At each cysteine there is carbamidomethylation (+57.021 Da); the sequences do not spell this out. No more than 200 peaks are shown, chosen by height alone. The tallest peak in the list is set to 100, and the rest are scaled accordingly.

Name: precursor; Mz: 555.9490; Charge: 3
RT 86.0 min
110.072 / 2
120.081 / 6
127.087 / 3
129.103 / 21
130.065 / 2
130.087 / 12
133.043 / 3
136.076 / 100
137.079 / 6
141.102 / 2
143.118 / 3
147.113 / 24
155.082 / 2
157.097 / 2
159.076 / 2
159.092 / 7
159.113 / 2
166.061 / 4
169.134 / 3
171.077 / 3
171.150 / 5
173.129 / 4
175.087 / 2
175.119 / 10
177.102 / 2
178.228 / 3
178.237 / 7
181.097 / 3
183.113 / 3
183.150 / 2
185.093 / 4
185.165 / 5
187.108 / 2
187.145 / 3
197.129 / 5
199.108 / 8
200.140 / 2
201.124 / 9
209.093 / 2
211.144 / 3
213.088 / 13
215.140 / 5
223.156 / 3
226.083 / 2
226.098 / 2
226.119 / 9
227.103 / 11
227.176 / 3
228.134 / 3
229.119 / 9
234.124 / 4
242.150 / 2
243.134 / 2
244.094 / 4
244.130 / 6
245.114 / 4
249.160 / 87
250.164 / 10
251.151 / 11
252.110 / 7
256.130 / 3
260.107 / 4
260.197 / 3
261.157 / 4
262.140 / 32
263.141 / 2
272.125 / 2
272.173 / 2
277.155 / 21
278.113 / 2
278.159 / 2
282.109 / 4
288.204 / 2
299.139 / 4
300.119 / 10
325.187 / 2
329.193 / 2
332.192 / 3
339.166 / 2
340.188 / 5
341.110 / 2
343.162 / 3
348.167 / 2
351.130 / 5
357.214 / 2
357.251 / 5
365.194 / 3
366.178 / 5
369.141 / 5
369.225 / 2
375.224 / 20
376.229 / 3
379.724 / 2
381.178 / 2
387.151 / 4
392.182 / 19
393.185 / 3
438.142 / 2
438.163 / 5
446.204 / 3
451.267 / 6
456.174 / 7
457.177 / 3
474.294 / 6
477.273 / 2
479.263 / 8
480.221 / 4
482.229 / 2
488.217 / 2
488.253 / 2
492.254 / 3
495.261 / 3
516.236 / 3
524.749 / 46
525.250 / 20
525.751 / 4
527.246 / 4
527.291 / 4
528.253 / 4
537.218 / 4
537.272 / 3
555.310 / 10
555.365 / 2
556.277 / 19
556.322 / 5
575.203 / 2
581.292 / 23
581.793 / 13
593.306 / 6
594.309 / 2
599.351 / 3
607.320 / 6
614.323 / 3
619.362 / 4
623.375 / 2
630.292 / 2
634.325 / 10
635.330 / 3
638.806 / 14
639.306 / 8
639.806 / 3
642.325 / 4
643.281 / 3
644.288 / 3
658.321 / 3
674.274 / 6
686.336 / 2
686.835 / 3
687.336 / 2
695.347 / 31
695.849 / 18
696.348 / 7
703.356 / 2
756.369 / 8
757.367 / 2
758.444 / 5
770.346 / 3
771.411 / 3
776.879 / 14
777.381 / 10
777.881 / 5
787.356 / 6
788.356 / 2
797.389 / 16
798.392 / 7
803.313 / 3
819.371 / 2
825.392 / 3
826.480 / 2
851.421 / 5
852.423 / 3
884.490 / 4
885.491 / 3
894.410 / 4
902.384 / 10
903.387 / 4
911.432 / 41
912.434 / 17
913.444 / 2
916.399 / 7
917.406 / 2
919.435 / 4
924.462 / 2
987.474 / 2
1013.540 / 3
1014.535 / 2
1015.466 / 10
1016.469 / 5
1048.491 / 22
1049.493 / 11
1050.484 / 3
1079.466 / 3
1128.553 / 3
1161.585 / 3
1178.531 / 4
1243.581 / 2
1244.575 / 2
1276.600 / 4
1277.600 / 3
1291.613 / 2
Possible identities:
- LYLDIHNYCVLDK	very high
Modifications: only the fixed ones
Monoisotopic mass: 1664.8232 Da
Error: +1.2 ppm
Matched intensity: 62%
Bond coverage: 12 of 12
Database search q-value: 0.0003
Fragment assignments:
110.072  H immonium
129.103  y1-H2O
130.087  y1-NH3
133.043  C(cam) immonium
136.076  Y immonium
137.079  Y immonium isotope
147.113  y1
201.124  LD-CO internal
223.156  IH-CO internal
229.119  LD internal
244.130  y2-H2O
245.114  y2-NH3
249.160  a2
250.164  a2 isotope
251.151  IH internal
252.110  HN internal
260.107  CV internal
262.140  y2
263.141  y2 isotope
277.155  b2
278.113  NY internal
278.159  b2 isotope
357.214  y3-H2O
365.194  IHN internal
366.178  DIH internal
375.224  y3
376.229  y3 isotope
392.182  YLD internal
393.185  YLD internal isotope
474.294  y4
479.263  LDIH internal
480.221  DIHN internal
488.217  CVLD internal
516.236  y8-NH3++
524.749  y8++
525.250  y8++ isotope
525.751  y8++ 2nd isotope
537.218  NYCV internal
575.203  HNYC internal
581.292  y9++
581.793  y9++ isotope
630.292  y10-NH3++
634.325  y5
635.330  y5 isotope
638.806  y10++
639.306  y10++ isotope
639.806  y10++ 2nd isotope
686.336  y11-H2O++
686.835  y11-NH3++
687.336  y11-NH3++ isotope
695.347  y11++
695.849  y11++ isotope
696.348  y11++ 2nd isotope
776.879  y12++
777.381  y12++ isotope
777.881  y12++ 2nd isotope
797.389  y6
798.392  y6 isotope
894.410  y7-NH3
911.432  y7
912.434  y7 isotope
913.444  y7 2nd isotope
1048.491  y8
1049.493  y8 isotope
1161.585  y9
1276.600  y10
1277.600  y10 isotope
1291.613  b10

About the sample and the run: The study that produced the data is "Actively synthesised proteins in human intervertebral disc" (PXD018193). The sample was taken from Homo sapiens. The study examines newly synthesised proteins in human intervertebral disc tissue to compare young (scoliosis surgery) and aged degenerated discs. Nucleus pulposus and annulus fibrosus explants were cultured ex vivo with heavy arginine and lysine so that only newly made proteins carry the label. Recorded for this sample: material: nucleus pulposus; treatment: ex vivo explant culture with heavy arginine and lysine in hypoxia (1% oxygen); time: 7 days; medium: arginine- and lysine-free alpha-MEM with 10% dialysed FBS, Arg6 and Lys4. Digest: trypsin. The instrument was Orbitrap Fusion Lumos, and the fragmentation method was HCD.